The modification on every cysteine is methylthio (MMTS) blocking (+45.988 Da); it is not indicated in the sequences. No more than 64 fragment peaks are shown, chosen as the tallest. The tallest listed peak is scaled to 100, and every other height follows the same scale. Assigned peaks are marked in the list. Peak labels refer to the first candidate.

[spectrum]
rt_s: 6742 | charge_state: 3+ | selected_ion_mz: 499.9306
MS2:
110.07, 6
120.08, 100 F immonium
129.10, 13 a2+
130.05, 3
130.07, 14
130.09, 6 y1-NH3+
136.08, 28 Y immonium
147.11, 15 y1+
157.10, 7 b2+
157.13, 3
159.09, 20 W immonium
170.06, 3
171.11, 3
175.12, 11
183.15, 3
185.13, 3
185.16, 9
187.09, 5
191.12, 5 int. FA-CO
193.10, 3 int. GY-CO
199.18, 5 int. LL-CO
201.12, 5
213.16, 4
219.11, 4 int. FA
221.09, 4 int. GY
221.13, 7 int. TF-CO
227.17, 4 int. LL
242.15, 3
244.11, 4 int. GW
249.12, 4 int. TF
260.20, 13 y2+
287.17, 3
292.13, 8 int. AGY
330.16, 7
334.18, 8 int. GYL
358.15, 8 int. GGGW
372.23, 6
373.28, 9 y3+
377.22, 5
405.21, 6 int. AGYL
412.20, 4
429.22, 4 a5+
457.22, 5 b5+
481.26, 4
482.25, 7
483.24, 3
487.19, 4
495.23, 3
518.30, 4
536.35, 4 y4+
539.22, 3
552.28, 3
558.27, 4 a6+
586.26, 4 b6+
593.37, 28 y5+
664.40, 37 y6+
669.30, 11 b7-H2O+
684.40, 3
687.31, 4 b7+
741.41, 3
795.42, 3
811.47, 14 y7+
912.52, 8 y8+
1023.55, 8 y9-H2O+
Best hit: VGGGWETFAGYLLK
Confidence: confident
Modifications: none | Elemental formula: C72H104N16O19 | Calculated monoisotopic mass: 1496.7664 Da | Cleavages seen: 10 of 13 | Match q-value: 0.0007 | Taxon: Rattus norvegicus

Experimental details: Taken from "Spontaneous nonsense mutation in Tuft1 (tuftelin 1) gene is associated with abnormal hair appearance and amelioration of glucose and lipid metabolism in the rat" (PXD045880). Origin (species): Rattus norvegicus. The study asks how a spontaneous nonsense mutation in the Tuft1 gene, found in the BXH6 recombinant inbred rat strain, affects glucose and lipid metabolism. Liver proteomes of four wild-type and four Tuft1 mutant BXH6 rats were compared by label-free DDA proteomics. The sample: strain: BXH6 recombinant inbred; material: liver; genotype: wild type. Protein digestion was performed with trypsin. Run on Orbitrap Exploris 480, fragmented with HCD.